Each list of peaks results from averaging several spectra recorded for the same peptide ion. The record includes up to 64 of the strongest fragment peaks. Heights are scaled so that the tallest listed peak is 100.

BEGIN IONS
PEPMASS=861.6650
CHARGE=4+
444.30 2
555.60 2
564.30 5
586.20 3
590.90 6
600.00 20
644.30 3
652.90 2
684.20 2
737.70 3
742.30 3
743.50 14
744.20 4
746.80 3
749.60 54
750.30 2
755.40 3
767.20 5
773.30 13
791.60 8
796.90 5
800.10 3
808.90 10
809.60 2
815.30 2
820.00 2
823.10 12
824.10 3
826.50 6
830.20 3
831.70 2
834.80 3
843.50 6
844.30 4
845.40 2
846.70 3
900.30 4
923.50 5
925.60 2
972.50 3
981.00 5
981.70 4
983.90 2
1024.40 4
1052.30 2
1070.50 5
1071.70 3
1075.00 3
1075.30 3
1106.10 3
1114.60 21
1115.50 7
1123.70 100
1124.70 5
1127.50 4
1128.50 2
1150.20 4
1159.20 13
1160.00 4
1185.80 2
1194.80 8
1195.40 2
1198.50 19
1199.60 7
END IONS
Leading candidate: KVESPVDTSLAAPTSDNSPSGVC[Carbamidomethyl]IHGELTDFGR
Certainty: 0.99
Mods: carbamidomethylation on C23
Intensity explained: 58%
Backbone bonds with an ion: 9 of 32
Source protein: Probable acid phosphatase SPBC4.06 (SPBC4.06, Q9USS6)
Location: 81-113
Stretches of unproven order: K1-S4, P5-D7, T8-L10, T14-S15, N17-S18, P19-R33
Fragment ions:
ion	m/z
b4	444.30
b12 2+	600.00
y21-H2O 3+	743.50
y21 3+	749.60
b7	755.40
y22 3+	773.30
y15 2+	823.10
y17 2+	923.50
y18 2+	981.00
y20 2+	1075.00
y21-H2O 2+	1114.60
y21 2+	1123.70
y22 2+	1159.20
y23 2+	1194.80

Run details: The biological source of the sample is Schizosaccharomyces pombe. Dissociation method: CID. Low-resolution MS/MS; allow 0.5 m/z on fragment masses.